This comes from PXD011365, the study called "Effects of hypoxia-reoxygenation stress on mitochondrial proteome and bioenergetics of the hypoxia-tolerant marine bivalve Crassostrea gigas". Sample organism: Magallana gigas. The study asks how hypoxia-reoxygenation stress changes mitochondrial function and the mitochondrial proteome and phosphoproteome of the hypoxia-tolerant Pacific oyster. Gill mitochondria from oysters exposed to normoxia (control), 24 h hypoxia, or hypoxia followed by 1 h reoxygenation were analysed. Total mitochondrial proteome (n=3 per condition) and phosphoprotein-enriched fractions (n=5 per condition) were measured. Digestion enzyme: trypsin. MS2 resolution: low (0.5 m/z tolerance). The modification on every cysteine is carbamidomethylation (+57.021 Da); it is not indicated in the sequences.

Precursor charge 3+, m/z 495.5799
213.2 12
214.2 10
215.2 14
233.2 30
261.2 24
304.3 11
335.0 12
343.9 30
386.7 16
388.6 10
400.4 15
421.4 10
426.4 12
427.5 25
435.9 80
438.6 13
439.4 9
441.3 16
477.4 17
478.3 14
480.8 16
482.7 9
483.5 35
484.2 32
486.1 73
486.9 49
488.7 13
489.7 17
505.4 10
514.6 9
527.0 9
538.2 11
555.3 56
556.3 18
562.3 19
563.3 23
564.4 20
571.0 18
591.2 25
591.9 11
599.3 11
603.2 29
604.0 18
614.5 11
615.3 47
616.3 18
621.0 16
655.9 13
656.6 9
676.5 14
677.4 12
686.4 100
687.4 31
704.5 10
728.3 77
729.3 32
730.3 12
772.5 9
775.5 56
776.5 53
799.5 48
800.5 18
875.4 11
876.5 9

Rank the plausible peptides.
TRIEDALMNHER (confident, 99%)

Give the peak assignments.
304.3 = y2, 343.9 = b6(2+) or y5(2+), 400.4 = b7(2+) or y6(2+), 435.9 = y7(2+), 441.3 = y3, 489.7 = precursor-H2O(3+), 538.2 = y4-NH3, 555.3 = y4, 556.3 = y4+i, 614.5 = y10(2+), 615.3 = b5, 616.3 = b5+i, 655.9 = b11(2+), 686.4 = y5, 687.4 = y5+i, 799.5 = b7 or y6

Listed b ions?
b5 and b11.

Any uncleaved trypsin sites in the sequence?
The sequence shows 1: after R2.

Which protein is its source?
SH3 domain-containing protein (A0A8W8NMK0), residues 512 to 523; it is shared, with other genes numbering 2.

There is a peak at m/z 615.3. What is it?
m/z 615.3 is labelled b5, which refers to the first 5 residues (TRIED), charge 1+.